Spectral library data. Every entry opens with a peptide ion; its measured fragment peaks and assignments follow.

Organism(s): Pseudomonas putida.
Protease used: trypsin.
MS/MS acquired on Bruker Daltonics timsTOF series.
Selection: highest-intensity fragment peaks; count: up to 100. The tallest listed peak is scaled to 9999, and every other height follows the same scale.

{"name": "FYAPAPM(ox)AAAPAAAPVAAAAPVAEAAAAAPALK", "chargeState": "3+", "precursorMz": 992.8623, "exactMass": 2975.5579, "Mz": [240.136, 311.141, 311.172, 382.179, 382.209, 428.287, 429.279, 453.247, 493.737, 499.327, 539.282, 550.263, 552.767, 570.362, 578.319, 590.339, 592.304, 592.605, 595.312, 602.310, 602.796, 603.819, 625.856, 629.293, 637.813, 637.835, 638.317, 641.393, 643.330, 649.367, 666.130, 673.337, 673.854, 674.321, 681.349, 709.868, 712.433, 720.403, 721.319, 744.377, 753.387, 757.880, 782.410, 783.468, 791.440, 792.900, 793.398, 816.458, 822.409, 823.427, 828.413, 829.856, 842.896, 862.474, 863.931, 864.231, 865.928, 899.453, 912.516, 936.405, 936.428, 938.408, 964.489, 982.458, 983.551, 985.554, 1003.037, 1005.528, 1007.467, 1008.464, 1021.570, 1033.531, 1034.521, 1044.482, 1170.087, 1179.640, 1179.663, 1180.663, 1180.693, 1181.695, 1204.565, 1250.709, 1251.709, 1274.635, 1298.204, 1321.736, 1345.657, 1347.663, 1392.780], "h": [814, 488, 1857, 594, 768, 5737, 468, 2174, 530, 1053, 1470, 1576, 947, 1819, 695, 9999, 446, 520, 446, 1147, 730, 562, 2044, 446, 698, 714, 914, 904, 404, 969, 420, 2239, 459, 652, 720, 1250, 2751, 640, 452, 727, 610, 2768, 404, 1079, 675, 2084, 4289, 3718, 675, 637, 7118, 413, 433, 820, 7768, 459, 565, 5141, 1172, 617, 1664, 452, 743, 717, 733, 591, 446, 397, 1450, 2455, 459, 995, 682, 510, 678, 627, 2300, 5102, 504, 585, 468, 668, 823, 543, 614, 417, 1063, 533, 898], "label": ["internal APA", "b2+", "internal AAAP", "b3+", "", "y4+", "", "", "", "y5+", "internal PVAEAA", "b5+", "", "y6+", "", "y13++", "", "", "", "", "", "", "y14++", "", "", "", "", "y7+", "", "", "", "", "", "", "", "", "y8+", "", "", "", "", "", "", "y9+", "", "", "", "", "", "", "", "", "", "", "", "", "", "", "y10+", "", "b9+", "", "", "", "y11+", "y23++", "", "", "b10+", "", "", "", "", "", "", "", "y13+", "", "", "", "", "y14+", "y14+ 13C", "", "y30++", "y15+", "", "", "y16+"]}
P(correct): 0.95